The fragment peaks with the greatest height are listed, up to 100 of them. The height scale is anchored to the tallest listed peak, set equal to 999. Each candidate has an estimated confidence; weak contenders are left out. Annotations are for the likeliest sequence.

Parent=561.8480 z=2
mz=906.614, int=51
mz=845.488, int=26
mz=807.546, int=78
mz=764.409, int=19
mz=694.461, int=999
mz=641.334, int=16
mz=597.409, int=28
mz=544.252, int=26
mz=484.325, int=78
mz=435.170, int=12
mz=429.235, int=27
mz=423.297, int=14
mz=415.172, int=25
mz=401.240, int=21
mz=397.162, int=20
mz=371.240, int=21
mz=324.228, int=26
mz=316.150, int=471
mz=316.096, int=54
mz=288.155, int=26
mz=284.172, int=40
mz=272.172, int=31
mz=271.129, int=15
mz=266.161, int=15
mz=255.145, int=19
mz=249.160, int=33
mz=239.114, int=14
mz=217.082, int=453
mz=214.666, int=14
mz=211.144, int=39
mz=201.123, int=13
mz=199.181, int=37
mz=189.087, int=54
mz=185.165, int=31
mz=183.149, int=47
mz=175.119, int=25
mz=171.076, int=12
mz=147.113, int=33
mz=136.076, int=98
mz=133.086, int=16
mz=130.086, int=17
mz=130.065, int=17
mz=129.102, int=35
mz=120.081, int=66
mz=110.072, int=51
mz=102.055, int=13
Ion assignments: y1 at 175.119 | y2 at 272.172 | y3 at 371.240 | y4 at 484.325 | y5 at 597.409 | y6 at 694.461 | y7 at 807.546 | y8 at 906.614 | b2 at 217.082 | b3 at 316.150 | b4 at 429.235 | y2-NH3 at 255.145 | a2 at 189.087 | a3 at 288.155 | a4 at 401.240 | int IP-CO at 183.149 | int IP at 211.144 | int IPI at 324.228 | int VIPI at 423.297 | imm. E at 102.055
Candidate: SEVIPIIVPR 99%
Elemental formula: C52H91N13O14
Calculated mass: 1121.6808 Da
Backbone bonds with an ion: 8 of 9
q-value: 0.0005
Precursor neutral mass: 1121.681 Da
Order not fixed by the main ion series: S1-E2

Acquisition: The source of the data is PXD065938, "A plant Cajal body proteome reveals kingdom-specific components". Organism(s): Nicotiana benthamiana. Conditions of this sample: material: leaf; extract: streptavidin-enriched biotinylated proteins; treatment: biotin labelling; method: Q Exactive HF, top7; pooled peak list. Protein digestion was performed with trypsin. Peaks come from MaxQuant's processed lists, in which most multiply charged fragments are given as 1+.